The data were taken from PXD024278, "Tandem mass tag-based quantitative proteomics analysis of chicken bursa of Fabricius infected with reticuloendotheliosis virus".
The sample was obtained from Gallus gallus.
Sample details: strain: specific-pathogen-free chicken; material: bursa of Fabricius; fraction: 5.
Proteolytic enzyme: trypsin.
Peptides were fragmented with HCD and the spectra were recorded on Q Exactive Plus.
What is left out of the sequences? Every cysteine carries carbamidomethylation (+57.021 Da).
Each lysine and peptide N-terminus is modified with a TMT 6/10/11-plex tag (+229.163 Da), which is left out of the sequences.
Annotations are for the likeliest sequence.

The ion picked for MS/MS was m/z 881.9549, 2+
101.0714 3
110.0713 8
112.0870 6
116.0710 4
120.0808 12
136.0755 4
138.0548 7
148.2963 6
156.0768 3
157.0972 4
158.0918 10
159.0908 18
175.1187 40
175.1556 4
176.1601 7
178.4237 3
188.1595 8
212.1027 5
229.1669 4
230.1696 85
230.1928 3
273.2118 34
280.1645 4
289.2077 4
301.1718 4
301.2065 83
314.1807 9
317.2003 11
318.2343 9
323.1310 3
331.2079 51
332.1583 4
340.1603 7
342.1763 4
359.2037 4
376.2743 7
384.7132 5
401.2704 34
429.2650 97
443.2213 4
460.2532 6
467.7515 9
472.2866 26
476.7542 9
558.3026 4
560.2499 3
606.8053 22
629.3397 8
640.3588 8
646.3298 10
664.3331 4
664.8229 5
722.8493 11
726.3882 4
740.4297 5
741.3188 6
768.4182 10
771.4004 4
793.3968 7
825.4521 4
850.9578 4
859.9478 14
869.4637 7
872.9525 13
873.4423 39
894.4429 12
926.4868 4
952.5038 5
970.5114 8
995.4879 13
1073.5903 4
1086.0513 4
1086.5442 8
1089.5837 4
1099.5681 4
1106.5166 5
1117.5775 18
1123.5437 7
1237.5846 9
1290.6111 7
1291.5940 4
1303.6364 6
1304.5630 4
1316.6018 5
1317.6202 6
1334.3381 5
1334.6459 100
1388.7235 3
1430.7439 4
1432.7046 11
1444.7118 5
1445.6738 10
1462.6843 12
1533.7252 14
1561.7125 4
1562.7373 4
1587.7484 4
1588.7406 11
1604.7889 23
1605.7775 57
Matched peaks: 175.1187 y1 +R, 331.2079 y3 +GV, 460.2532 y4 +E, 646.3298 y5 +W, 793.3968 y6 +F, 894.4429 y7 +T, 995.4879 y8 +T, 1123.5437 y9 +Q, 1237.5846 y10 +N, 1334.6459 y11 +P, 301.2065 b1 +A, 429.2650 b2 +Q, 640.3588 b4 +PN, 768.4182 b5 +Q, 869.4637 b6 +T, 970.5114 b7 +T, 1117.5775 b8 +F, 1432.7046 b10 +WE, 158.0918 y1-17, 314.1807 y3-17, 443.2213 y4-17, 1106.5166 y9-17, 1317.6202 y11-17, 1445.6738 y12-17, 722.8493 y12-18^2, 952.5038 b7-18, 1099.5681 b8-18, 273.2118 a1, 401.2704 a2, 1089.5837 a8, 872.9525 precursor-18^2, 873.4423 precursor-17^2, 157.0972 internal-GV, 212.1027 internal-PN, 340.1603 internal-QPN, 101.0714 imm Q, 112.0870 imm R-17, 120.0808 imm F, 159.0908 imm W, 230.1696 cleaved tag
Interpretation: AQPNQTTFWEGVR [firm, 99%]
Molecular formula: C76[13C]4H120N21[15N]O23
Calculated mass: 1761.9001 Da
Precursor error: -2.8 ppm
Explained intensity: 65%
Protein: Thymocyte nuclear protein 1 (THYN1, Q90679)
Organism: Gallus gallus